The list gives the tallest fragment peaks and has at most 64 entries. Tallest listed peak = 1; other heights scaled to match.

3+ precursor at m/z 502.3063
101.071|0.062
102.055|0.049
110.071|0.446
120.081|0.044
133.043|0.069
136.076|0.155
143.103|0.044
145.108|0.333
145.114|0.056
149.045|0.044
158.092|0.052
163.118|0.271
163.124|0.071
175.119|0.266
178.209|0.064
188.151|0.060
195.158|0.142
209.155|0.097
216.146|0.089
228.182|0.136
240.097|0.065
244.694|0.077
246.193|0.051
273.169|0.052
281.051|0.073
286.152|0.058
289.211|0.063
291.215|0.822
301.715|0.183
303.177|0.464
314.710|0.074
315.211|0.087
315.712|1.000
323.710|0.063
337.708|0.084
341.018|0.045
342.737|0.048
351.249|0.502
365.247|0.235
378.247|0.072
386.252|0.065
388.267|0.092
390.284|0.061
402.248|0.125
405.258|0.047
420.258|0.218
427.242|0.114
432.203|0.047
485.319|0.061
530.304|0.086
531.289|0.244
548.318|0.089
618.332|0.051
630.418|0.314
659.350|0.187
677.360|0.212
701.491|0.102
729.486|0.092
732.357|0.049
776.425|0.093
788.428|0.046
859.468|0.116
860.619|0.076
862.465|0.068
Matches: {"(+144.10)-K(+144.10)VNVVEQEK(+144.10)": 0.99}
Elemental formula: C58[13C]9H117N16[15N]3O19
Bond coverage: 7 of 8
What each peak is: 101.071 = imm. Q, 102.055 = imm. E, 145.108 = whole tag, 209.155 = b1^2+, 291.215 = y1, 315.712 = b3^2+, 365.247 = b4^2+, 402.248 = y2-H2O, 420.258 = y2, 530.304 = y3-H2O, 531.289 = y3-NH3, 548.318 = y3, 630.418 = b3, 659.350 = y4-H2O, 677.360 = y4, 701.491 = a4, 729.486 = b4, 776.425 = y5

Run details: Source species: Mus musculus. The sample: material: sperm; itraq mix: Cmtm4 knockout and wild type. Proteolysis: trypsin. Acquired on Q Exactive.